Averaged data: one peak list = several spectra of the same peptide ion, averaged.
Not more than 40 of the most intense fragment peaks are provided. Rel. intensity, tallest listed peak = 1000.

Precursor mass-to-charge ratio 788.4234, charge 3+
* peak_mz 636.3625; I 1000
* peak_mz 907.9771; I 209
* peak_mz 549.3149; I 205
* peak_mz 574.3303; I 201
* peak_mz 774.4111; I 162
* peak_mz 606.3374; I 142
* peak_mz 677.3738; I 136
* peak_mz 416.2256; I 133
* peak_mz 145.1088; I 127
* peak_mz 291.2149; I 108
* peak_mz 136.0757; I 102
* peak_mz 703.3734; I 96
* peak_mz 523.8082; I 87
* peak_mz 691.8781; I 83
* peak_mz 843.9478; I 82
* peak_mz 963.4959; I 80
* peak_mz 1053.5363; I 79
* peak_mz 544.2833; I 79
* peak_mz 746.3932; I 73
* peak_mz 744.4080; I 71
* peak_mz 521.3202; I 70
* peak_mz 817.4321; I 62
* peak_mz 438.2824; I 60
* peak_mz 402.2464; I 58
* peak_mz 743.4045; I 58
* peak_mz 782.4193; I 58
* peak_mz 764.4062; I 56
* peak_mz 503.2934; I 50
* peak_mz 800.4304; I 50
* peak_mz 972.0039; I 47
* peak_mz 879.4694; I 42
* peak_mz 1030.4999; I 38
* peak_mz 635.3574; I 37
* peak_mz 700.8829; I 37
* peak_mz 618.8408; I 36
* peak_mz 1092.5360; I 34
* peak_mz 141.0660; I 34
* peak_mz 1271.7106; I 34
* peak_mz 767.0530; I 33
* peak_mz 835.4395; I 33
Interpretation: [iTRAQ4plex]-IYQGASAQEPQK[iTRAQ4plex]AEATNLR (99%)
Calculated mass: 2362.2485 Da; Backbone bonds with an ion: 15 of 18; Residues the ladder does not order: P10-Q11, N17-R19
Fragment assignments:
m/z 136.0757: imm Y
m/z 145.1088: cleaved tag
m/z 402.2464: y3
m/z 503.2934: y4
m/z 521.3202: a3
m/z 523.8082: y8++
m/z 549.3149: b3
m/z 574.3303: y5
m/z 606.3374: b4
m/z 636.3625: y10++
m/z 677.3738: b5
m/z 691.8781: y11-H2O++
m/z 700.8829: y11++
m/z 703.3734: y6
m/z 746.3932: b6-H2O
m/z 764.4062: b6
m/z 774.4111: y7
m/z 782.4193: prec-H2O+++
m/z 800.4304: y13++
m/z 817.4321: b7-H2O
m/z 835.4395: b7
m/z 843.9478: y14++
m/z 879.4694: y15++
m/z 907.9771: y16++
m/z 963.4959: b8
m/z 972.0039: y17++
m/z 1053.5363: y18++
m/z 1092.5360: b9
m/z 1271.7106: y10

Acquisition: The sample is from Plasmodium falciparum. Fragment ions were generated by HCD.